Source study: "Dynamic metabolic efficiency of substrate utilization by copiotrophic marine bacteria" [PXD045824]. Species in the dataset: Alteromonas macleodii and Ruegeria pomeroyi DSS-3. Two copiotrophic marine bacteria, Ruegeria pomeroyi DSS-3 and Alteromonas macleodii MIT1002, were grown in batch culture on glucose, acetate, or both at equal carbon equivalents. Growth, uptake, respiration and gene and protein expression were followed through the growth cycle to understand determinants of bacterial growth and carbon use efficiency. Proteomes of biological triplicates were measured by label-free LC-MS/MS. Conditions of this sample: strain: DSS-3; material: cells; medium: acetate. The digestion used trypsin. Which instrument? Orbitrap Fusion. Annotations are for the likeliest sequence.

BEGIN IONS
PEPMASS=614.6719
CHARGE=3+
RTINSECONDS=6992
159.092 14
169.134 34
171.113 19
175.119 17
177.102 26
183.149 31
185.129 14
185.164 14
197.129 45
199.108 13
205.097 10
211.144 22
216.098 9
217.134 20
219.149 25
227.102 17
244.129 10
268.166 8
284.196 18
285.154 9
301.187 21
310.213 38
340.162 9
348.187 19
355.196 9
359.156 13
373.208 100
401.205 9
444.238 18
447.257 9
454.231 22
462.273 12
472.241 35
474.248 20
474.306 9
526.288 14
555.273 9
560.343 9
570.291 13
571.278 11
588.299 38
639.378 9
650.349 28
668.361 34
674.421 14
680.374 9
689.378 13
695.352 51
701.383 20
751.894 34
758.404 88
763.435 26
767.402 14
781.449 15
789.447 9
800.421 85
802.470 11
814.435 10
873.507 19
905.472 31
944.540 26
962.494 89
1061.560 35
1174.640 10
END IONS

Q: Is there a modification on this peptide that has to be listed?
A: No, none to report.

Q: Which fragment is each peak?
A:
y(3) 373.208
y(5) 588.299
y(6) 701.383
y(7) 758.404
y(8) 905.472
y(9) 962.494
y(10) 1061.560
y(11) 1174.640
b(3) 244.129
b(4) 359.156
b(5) 472.241
b(7) 668.361
b(8) 781.449
y(3)-H2O 355.196
y(5)-H2O 570.291
y(8)-H2O++ 444.238
b(5)-H2O 454.231
b(7)-H2O 650.349
b(8)-H2O 763.435
int PV-CO 169.134
int GI 171.113
int GF-CO 177.102
int LP-CO 183.149
int PV 197.129
int TP 199.108
int GF 205.097
int LP 211.144
int NT 216.098
int PE 227.102
int GIN 285.154
int LPV 310.213
int ATDL 401.205

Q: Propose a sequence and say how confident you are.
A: {"AATDLPVIVGFGINTPEK": 0.99}

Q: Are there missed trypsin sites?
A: None were missed.